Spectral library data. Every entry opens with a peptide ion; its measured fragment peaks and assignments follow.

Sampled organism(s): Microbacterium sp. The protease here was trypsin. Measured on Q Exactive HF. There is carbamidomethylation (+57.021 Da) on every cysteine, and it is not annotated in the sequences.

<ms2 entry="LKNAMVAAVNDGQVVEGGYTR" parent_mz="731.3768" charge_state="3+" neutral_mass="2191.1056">
<peaks>
  <peak peak_mz="171.113" intensity="4" ion="internal VA"/>
  <peak peak_mz="175.119" intensity="6" ion="y1"/>
  <peak peak_mz="186.086" intensity="7" ion="internal NA"/>
  <peak peak_mz="201.123" intensity="4" ion="internal VE-CO"/>
  <peak peak_mz="229.117" intensity="5" ion="internal VE"/>
  <peak peak_mz="230.076" intensity="15" ion="internal ND"/>
  <peak peak_mz="276.165" intensity="5" ion="y2"/>
  <peak peak_mz="283.105" intensity="5"/>
  <peak peak_mz="301.112" intensity="6" ion="internal DGQ"/>
  <peak peak_mz="304.125" intensity="5"/>
  <peak peak_mz="317.127" intensity="7" ion="internal NAM"/>
  <peak peak_mz="357.251" intensity="5"/>
  <peak peak_mz="415.154" intensity="6" ion="internal NDGQ"/>
  <peak peak_mz="416.196" intensity="4" ion="internal NAMV"/>
  <peak peak_mz="445.221" intensity="4" ion="internal KNAM"/>
  <peak peak_mz="478.233" intensity="4" ion="y4-H2O"/>
  <peak peak_mz="496.245" intensity="7" ion="y4"/>
  <peak peak_mz="553.272" intensity="60" ion="y5"/>
  <peak peak_mz="657.369" intensity="16" ion="b6"/>
  <peak peak_mz="682.314" intensity="69" ion="y6"/>
  <peak peak_mz="728.409" intensity="15" ion="b7"/>
  <peak peak_mz="781.384" intensity="100" ion="y7"/>
  <peak peak_mz="799.445" intensity="17" ion="b8"/>
  <peak peak_mz="800.460" intensity="5"/>
  <peak peak_mz="852.491" intensity="15"/>
  <peak peak_mz="880.447" intensity="53" ion="y8"/>
  <peak peak_mz="898.518" intensity="14" ion="b9"/>
  <peak peak_mz="1048.511" intensity="4" ion="y10-NH3"/>
  <peak peak_mz="1065.533" intensity="13" ion="y10"/>
  <peak peak_mz="1180.569" intensity="5" ion="y11"/>
  <peak peak_mz="1294.609" intensity="6" ion="y12"/>
</peaks>
</ms2>
ID confidence: 0.99

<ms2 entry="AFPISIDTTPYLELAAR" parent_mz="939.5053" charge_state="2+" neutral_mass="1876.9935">
<peaks>
  <peak peak_mz="183.149" intensity="68" ion="internal PI-CO"/>
  <peak peak_mz="211.144" intensity="15" ion="internal PI"/>
  <peak peak_mz="219.417" intensity="9"/>
  <peak peak_mz="280.165" intensity="15" ion="internal PIS-H2O"/>
  <peak peak_mz="298.177" intensity="19" ion="internal PIS"/>
  <peak peak_mz="316.164" intensity="13" ion="b3"/>
  <peak peak_mz="430.276" intensity="14" ion="y4"/>
  <peak peak_mz="932.523" intensity="90" ion="y8"/>
  <peak peak_mz="1033.555" intensity="14" ion="y9"/>
  <peak peak_mz="1134.622" intensity="40" ion="y10"/>
  <peak peak_mz="1249.647" intensity="61" ion="y11"/>
  <peak peak_mz="1362.718" intensity="41" ion="y12"/>
  <peak peak_mz="1449.747" intensity="100" ion="y13"/>
</peaks>
</ms2>
ID confidence: 0.99